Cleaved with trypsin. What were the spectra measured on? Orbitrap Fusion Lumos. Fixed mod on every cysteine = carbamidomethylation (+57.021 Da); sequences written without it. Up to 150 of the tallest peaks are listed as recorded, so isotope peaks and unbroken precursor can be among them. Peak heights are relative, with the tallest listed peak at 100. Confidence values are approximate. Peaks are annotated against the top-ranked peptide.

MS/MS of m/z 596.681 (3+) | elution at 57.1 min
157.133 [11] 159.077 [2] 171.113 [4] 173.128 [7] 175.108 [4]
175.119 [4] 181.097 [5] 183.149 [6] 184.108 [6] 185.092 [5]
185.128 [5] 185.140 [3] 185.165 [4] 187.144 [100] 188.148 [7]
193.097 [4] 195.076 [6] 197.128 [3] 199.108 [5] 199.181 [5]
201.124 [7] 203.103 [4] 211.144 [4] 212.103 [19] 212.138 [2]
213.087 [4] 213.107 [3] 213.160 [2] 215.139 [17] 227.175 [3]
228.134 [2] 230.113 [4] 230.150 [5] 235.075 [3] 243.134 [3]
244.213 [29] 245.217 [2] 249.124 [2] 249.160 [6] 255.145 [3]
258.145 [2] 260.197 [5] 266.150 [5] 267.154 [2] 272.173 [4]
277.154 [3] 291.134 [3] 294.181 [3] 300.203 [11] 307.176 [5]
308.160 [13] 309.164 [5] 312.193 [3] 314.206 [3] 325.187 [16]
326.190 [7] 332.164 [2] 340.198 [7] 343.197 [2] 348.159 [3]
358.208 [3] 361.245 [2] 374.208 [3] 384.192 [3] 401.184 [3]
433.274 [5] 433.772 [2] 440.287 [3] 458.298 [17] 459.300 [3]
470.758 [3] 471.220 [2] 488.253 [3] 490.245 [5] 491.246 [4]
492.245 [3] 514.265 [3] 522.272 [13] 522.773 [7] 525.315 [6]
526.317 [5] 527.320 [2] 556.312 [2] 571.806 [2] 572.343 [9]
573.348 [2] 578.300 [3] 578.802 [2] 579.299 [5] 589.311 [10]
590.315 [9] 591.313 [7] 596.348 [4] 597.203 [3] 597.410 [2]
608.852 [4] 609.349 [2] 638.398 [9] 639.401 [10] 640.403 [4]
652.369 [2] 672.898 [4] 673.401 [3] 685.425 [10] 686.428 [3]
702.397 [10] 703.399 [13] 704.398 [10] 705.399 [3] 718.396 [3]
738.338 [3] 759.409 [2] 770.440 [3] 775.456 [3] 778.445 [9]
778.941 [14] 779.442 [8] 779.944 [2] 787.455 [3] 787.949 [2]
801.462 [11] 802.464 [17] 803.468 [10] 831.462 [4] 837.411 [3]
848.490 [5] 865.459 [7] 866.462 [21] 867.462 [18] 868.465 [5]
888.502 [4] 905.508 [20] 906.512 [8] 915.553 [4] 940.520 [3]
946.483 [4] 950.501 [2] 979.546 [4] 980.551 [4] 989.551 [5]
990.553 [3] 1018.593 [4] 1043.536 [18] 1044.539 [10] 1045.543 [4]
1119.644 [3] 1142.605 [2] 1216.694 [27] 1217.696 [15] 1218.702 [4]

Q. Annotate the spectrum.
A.
y2+ 260.197
y3+ 361.245
y4+ 458.298
y6+ 685.425
y7+ 848.490
y8+ 905.508
y9+ 1018.593
y10+ 1119.644
y12++ 672.898
y14++ 787.455
b2+ 215.139
b3+ 343.197
b5+ 572.343
b7+ 770.440
b11+ 1216.694
b11++ 608.852
y4-H2O+ 440.287
y7-NH3+ 831.462
y14-H2O++ 778.445
y14-NH3++ 778.941
b2-H2O+ 197.128
b3-H2O+ 325.187
b6-NH3+ 652.369
a2+ 187.144
int. PTI-H2O 294.181
int. PTI 312.193
int. QTK-H2O 340.198
int. QTK 358.208
a2+ iso1 188.148
b3-H2O+ iso1 326.190
y4+ iso1 459.300
b5+ iso1 573.348
b11++ iso1 609.349
y12++ iso1 673.401
y6+ iso1 686.428
y14-NH3++ iso1 779.442
y14-NH3++ iso2 779.944
y8+ iso1 906.512
b11+ iso1 1217.696
b11+ iso2 1218.702

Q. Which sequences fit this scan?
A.
1) TIQTKPTIGYLNPTLK (prob. 99%)
Likely interfering peptide: NPLYIVAM[+15.9949]PR [z=2] - y1+ 175.119, b2+ 212.103, y2+ 272.173, b4+ 488.253, y4+ 490.245, y5+ 589.311, y6+ 702.397, y7+ 865.459